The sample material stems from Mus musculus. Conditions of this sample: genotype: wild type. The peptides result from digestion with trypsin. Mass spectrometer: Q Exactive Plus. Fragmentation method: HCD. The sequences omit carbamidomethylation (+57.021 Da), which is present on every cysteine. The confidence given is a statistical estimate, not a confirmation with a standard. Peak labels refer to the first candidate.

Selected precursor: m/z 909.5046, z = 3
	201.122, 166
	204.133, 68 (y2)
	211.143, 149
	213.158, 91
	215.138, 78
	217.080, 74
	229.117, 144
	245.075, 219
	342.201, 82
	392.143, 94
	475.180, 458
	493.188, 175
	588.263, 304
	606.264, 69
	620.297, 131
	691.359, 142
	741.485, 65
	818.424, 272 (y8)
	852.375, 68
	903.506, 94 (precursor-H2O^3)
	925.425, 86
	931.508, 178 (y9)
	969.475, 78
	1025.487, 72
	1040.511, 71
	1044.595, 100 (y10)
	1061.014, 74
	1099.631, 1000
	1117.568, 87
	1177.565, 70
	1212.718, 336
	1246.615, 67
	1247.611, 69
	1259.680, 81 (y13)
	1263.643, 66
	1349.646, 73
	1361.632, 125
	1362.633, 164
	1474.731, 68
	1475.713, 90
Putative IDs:
#1 KLPLTTLAQCLVEGSAILGDDTLLGK - 60%